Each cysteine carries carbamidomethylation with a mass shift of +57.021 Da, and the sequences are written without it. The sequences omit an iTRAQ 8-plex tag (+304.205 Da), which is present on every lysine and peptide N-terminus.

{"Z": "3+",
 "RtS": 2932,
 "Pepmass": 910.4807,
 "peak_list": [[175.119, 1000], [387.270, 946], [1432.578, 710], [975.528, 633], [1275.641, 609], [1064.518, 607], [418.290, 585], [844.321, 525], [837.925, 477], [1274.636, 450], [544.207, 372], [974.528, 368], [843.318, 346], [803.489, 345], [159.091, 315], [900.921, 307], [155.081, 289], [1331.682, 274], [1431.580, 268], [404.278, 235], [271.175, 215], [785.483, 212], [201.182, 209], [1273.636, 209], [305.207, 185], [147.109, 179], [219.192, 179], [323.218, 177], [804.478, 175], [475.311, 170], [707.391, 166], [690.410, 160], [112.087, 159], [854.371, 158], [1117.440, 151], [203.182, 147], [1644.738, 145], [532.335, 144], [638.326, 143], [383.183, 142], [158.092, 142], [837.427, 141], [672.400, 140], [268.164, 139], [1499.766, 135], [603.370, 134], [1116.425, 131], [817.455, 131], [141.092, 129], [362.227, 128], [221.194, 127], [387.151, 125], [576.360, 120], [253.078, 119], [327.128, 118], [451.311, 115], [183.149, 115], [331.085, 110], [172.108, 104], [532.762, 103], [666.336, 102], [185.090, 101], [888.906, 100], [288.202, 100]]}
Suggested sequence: VQASLPDNTPAPGLPIEVCYAGR
Probability correct: 90%
Chemical formula: C113[13C]7H193N32[15N]O37S | Calculated mass: 2728.4161 Da | Precursor mass error: +1.5 ppm | Backbone bonds with an ion: 10 of 22 | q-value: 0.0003 | Precursor neutral mass: 2728.420 Da | Order not fixed by the main ion series: P6-T9, P10-A11, P12-L14, P15-I16, E17-G22
Fragment assignments: immonium R-NH3 at 112.09 | y1-NH3 at 158.09 | y1 at 175.12 | internal PGL at 268.16 | internal PDN at 327.13 | b1 at 404.28 | b2 at 532.34 | y9++ at 532.76 | b3 at 603.37 | y12++ at 666.34 | b4-H2O at 672.40 | b4 at 690.41 | b5-H2O at 785.48 | b5 at 803.49 | y7 at 854.37 | y9 at 1064.52 | y12 at 1331.68 | y14 at 1499.77

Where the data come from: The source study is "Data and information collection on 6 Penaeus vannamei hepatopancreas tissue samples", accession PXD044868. The analysed material came from Penaeus vannamei. Recorded for this sample: material: hepatopancreas; treatment: white spot syndrome virus infection; time: 12 h post infection. Protease: trypsin. The instrument was Q Exactive HF.